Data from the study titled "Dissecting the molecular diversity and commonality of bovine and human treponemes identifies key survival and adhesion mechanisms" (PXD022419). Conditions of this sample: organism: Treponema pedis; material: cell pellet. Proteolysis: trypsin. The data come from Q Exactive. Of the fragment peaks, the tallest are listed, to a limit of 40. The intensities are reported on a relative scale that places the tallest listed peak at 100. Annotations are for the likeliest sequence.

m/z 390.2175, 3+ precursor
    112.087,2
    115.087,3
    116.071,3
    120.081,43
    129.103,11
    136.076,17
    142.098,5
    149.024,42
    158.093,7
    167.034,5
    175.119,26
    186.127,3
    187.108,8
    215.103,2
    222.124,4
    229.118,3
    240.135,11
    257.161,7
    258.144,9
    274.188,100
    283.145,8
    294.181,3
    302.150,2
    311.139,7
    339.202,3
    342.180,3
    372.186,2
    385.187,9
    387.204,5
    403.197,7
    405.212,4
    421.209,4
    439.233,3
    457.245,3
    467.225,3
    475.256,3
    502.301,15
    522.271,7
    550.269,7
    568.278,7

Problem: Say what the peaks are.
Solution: 112.087 (imm. R-NH3), 120.081 (imm. F), 136.076 (imm. Y), 158.093 (y1-NH3), 175.119 (y1), 187.108 (int. DV-CO), 215.103 (int. DV), 229.118 (int. ID), 240.135 (b2-H2O), 257.161 (y2-NH3), 258.144 (b2), 274.188 (y2), 283.145 (int. YF-CO), 311.139 (int. YF), 372.186 (y3-NH3), 403.197 (b3-H2O), 421.209 (b3), 439.233 (int. KYF), 475.256 (int. FVID), 502.301 (y4), 550.269 (b4-H2O), 568.278 (b4)

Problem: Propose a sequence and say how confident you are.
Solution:
#1 EKYFVIDVR [99%]

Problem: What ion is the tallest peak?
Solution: Peak m/z 274.188 -> y2: the last 2 residues (VR), charge 1+.

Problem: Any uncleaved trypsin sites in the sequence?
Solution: 1 missed: after K2.

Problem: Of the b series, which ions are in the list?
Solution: b2, b3 and b4.

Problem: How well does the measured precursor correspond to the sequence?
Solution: theoretical_mz=390.2169; error=+1.6 ppm.